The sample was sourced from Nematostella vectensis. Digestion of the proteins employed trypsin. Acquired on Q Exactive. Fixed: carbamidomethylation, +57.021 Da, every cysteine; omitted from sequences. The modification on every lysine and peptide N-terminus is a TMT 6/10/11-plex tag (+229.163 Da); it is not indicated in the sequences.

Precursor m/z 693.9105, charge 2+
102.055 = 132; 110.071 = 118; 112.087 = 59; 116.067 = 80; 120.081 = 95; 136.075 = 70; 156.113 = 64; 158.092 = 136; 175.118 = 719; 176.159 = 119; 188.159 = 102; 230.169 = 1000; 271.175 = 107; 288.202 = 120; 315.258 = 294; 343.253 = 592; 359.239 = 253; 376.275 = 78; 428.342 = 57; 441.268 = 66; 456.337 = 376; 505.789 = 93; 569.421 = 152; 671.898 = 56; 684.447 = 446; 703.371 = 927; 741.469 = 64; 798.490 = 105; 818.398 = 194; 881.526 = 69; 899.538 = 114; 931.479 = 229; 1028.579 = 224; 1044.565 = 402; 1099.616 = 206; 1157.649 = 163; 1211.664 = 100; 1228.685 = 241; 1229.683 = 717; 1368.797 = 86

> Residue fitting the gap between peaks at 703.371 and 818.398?
The peaks are 115.027 apart, matching aspartate (D) with residue mass 115.027.

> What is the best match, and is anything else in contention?
LLIDGGTEALR, 0.99

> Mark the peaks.
  102.055 imm(E)
  112.087 imm(R-NH3)
  158.092 y1-NH3
  175.118 y1
  230.169 whole tag
  271.175 y2-NH3
  288.202 y2
  315.258 a1
  343.253 b1
  359.239 y3
  428.342 a2
  456.337 b2
  569.421 b3
  684.447 b4
  703.371 y7
  741.469 b5
  798.490 b6
  818.398 y8
  881.526 b7-H2O
  899.538 b7
  931.479 y9
  1028.579 b8
  1044.565 y10
  1099.616 b9